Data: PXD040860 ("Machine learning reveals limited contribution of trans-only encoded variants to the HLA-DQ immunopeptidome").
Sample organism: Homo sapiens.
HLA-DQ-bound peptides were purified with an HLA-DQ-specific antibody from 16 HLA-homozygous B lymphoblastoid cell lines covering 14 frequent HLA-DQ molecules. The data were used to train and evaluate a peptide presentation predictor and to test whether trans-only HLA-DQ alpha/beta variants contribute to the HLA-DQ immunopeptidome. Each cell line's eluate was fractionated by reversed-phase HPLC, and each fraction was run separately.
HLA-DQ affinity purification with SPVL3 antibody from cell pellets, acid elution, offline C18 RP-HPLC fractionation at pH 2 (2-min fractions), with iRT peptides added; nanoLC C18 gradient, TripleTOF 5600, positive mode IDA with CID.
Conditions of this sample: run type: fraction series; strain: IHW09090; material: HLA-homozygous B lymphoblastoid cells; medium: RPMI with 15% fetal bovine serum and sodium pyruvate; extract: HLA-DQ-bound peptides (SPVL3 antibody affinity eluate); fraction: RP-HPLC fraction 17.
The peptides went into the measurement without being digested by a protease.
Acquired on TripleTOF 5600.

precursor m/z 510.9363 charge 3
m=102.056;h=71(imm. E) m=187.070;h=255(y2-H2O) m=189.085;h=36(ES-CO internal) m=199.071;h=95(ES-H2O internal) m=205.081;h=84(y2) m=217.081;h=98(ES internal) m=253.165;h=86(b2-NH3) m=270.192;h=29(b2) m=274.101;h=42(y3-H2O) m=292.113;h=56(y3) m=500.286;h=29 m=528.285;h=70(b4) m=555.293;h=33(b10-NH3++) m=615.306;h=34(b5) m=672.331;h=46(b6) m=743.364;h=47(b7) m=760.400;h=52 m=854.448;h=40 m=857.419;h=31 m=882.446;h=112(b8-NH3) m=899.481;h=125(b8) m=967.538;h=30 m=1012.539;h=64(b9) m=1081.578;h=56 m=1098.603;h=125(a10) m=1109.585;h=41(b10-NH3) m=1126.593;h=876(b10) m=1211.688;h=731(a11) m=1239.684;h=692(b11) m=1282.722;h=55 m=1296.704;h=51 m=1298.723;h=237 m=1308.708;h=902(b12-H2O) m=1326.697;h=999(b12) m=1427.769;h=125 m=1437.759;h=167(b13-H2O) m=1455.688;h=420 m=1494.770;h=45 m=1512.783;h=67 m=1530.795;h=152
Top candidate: IREESGARINISEG, 0.99
Modified residues: none; Elemental formula: C62H107N21O24; Bond coverage: 10 of 13; From protein: Poly(rC)-binding protein 1 (PCBP1, Q15365); Organism: Homo sapiens